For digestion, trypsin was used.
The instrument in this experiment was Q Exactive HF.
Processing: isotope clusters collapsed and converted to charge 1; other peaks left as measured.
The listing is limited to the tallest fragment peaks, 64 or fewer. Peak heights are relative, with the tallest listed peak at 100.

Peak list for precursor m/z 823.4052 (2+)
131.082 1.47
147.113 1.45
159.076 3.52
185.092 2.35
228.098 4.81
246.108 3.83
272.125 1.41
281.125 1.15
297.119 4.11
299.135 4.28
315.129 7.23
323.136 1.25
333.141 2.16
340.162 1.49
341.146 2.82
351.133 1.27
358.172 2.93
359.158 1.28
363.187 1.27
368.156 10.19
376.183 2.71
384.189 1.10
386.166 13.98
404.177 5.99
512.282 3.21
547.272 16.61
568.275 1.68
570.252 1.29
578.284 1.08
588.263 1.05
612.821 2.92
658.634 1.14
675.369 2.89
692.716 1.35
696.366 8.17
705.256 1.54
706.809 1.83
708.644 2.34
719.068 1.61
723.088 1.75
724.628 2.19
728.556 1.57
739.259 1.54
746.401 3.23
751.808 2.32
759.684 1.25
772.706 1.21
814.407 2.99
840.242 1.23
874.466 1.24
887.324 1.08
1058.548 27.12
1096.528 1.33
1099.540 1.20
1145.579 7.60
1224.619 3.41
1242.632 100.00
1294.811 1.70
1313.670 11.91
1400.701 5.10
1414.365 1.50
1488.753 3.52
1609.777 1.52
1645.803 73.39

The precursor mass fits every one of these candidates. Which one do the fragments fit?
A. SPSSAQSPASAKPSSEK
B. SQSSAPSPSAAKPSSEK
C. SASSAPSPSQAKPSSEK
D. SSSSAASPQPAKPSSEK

C, sequence SASSAPSPSQAKPSSEK. Count of matched b and y ions: 9 for A, 6 for B, 17 for C and 6 for D.

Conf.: 0.99
Marked peaks: 131.082 [a2] | 147.113 [y1] | 159.076 [b2] | 185.092 [internal PS] | 228.098 [b3-H2O] | 246.108 [b3] | 272.125 [internal SPS] | 315.129 [b4-H2O] | 333.141 [b4] | 363.187 [y3] | 376.183 [a5] | 384.189 [internal PSQA] | 386.166 [b5-H2O] | 404.177 [b5] | 512.282 [internal PSQAK] | 547.272 [y5] | 568.275 [internal PSPSQA] | 570.252 [b7-H2O] | 588.263 [b7] | 675.369 [y6] | 746.401 [y7] | 814.407 [parent-H2O²⁺] | 874.466 [y8] | 1058.548 [y10] | 1099.540 [b12] | 1145.579 [y11] | 1224.619 [y12-H2O] | 1242.632 [y12] | 1313.670 [y13] | 1400.701 [y14] | 1645.803 [parent]